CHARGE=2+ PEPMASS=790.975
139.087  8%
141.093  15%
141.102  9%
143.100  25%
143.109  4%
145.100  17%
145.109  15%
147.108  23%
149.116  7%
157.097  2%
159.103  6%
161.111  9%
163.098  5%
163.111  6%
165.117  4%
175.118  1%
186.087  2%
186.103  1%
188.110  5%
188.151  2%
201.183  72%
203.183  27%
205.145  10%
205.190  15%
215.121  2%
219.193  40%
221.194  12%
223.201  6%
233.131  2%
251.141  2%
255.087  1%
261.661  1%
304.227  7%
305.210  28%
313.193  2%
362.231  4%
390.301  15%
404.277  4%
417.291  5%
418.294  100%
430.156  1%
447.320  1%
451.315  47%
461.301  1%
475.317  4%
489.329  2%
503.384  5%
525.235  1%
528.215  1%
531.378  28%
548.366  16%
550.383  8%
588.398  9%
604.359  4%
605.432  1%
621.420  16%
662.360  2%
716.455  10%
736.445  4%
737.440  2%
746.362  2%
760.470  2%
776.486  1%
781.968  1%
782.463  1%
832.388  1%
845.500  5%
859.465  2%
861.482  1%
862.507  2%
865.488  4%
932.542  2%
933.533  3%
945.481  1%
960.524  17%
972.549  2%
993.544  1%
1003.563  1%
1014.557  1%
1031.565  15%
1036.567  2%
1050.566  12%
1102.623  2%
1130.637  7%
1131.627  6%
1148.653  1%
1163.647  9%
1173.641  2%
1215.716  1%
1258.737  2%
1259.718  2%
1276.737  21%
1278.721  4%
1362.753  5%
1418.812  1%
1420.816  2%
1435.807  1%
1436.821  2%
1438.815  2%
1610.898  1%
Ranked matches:
#1 [+304.2054]-LIGQEDAVK[+304.2054]	0.99
Mods: an iTRAQ 8-plex tag on the N-terminus and an iTRAQ 8-plex tag on K9
Formula: C56[13C]14H121N17[15N]2O21
Monoisotopic mass: 1579.9395 Da
Explained intensity: 41%
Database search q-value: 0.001
Measured neutral mass: 1579.935 Da
Order not fixed by the main ion series: none
Ion assignments: 305.210 tag ion, 390.301 a1, 418.294 b1, 430.156 GQED internal, 451.315 y1, 503.384 a2, 531.378 b2, 550.383 y2, 588.398 b3, 621.420 y3, 716.455 b4, 736.445 y4, 781.968 precursor-18^2, 782.463 precursor-17^2, 845.500 b5, 865.488 y5, 960.524 b6, 993.544 y6, 1003.563 a7, 1031.565 b7, 1050.566 y7, 1130.637 b8, 1163.647 y8

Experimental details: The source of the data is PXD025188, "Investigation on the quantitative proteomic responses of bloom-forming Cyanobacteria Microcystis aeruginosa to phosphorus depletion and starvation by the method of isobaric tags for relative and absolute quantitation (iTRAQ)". The sample comes from Microcystis aeruginosa. The sample: strain: FACHB-905; material: cells; medium: BG-11 with varied phosphorus; time: 7 days; mixed conditions: phosphorus 5.4 mg/L (2 replicates), 0.054 mg/L (3 replicates), 0 mg/L (3 replicates); fraction: SCX fraction 6. Digestion enzyme: trypsin. The mass spectrometer used was Q Exactive HF, with HCD as the fragmentation method.